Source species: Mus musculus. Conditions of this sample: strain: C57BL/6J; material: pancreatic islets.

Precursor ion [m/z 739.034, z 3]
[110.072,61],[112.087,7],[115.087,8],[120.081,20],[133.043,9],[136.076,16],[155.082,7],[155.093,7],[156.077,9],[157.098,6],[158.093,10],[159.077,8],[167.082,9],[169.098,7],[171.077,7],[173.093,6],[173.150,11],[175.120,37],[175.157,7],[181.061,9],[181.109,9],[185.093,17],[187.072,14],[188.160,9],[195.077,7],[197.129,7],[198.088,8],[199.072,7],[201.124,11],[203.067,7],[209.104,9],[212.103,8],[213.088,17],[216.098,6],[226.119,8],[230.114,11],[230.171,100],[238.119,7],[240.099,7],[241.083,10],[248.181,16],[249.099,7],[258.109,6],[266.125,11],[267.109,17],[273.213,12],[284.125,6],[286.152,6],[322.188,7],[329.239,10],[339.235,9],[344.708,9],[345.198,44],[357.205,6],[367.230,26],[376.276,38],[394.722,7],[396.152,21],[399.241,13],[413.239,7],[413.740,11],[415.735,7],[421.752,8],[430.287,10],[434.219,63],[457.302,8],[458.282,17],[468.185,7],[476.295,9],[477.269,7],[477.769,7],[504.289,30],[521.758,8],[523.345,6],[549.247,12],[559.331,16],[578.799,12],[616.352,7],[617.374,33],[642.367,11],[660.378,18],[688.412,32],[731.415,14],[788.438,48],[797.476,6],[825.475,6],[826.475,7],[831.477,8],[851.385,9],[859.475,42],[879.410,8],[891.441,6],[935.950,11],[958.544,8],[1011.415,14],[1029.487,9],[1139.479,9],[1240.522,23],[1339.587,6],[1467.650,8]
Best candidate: [TMT6plex]-DLTTAGAVTQC[Carbamidomethyl]YRDMGAR (confidence 0.99)
Theoretical neutral mass: 2214.0724 Da | Explained intensity: 44% | Bonds covered: 11 of 17 | Source protein: Large ribosomal subunit protein eL20 (Rpl18a, P62717) | Position in protein: 99-116 | Precursor neutral mass: 2214.080 Da
Interpreted peaks:
| m/z | ion |
|---|---|
| 230.171 | whole tag |
| 434.219 | y4 |
| 788.438 | b6 |
| 345.198 | b1 |
| 859.475 | b7 |
| 175.120 | y1 |
| 1240.522 | y10-NH3 |
| 660.378 | b4 |
| 458.282 | b2 |
| 136.076 | imm(Y) |
| 559.331 | b3 |
| 1011.415 | y8-NH3 |
| 731.415 | b5 |
| 549.247 | y5 |
| 642.367 | b4-H2O |
| 266.125 | y5-H2O 2+ |
| 935.950 | y17 2+ |
| 230.114 | internal TAG |
| 430.287 | a2 |
| 158.093 | y1-NH3 |
| 1139.479 | y9-NH3 |
| 133.043 | imm(C(cam)) |
| 851.385 | y7-NH3 |
| 958.544 | b8 |
| 212.103 | internal TAG-H2O |
| 831.477 | a7 |
| 879.410 | y16 2+ |
| 1467.650 | y13-NH3 |
| 112.087 | imm(R-NH3) |
| 1339.587 | y11-NH3 |
| 891.441 | b14 2+ |
| 286.152 | y3-NH3 |